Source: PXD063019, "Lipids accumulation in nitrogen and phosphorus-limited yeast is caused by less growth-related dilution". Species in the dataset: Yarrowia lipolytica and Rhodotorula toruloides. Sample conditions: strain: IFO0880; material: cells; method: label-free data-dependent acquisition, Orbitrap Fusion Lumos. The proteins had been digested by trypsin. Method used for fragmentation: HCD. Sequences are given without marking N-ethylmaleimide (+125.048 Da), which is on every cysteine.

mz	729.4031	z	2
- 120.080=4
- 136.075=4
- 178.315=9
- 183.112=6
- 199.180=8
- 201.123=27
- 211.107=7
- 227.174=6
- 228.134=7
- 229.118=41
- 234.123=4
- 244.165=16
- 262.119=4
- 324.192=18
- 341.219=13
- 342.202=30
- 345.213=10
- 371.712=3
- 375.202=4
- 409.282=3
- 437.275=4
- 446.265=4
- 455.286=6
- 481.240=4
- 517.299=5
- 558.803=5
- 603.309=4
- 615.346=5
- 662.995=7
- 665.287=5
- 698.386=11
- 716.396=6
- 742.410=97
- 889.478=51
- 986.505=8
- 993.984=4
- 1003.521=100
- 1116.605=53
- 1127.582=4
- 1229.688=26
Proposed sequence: EVLLNFPQATTPK
Est. probability: 99%
Mods: none | Bond coverage: 9 of 12
Assignments:
y9 1003.521
y7 742.410
y10 1116.605
y8 889.478
b2 229.118
b3 342.202
a2 201.123
y11 1229.688
b3-H2O 324.192
y2 244.165
int. LLN 341.219
b6-H2O 698.386
y3 345.213
int. LL-CO 199.180
b2-H2O 211.107
int. LN 228.134
b6 716.396
int. LL 227.174
b4 455.286
y10(2+) 558.803
y11(2+) 615.346
y5 517.299
b4-H2O 437.275
int. NF 262.119
immonium F 120.080
int. NF-CO 234.123
y4 446.265
int. LNF 375.202
y7(2+) 371.712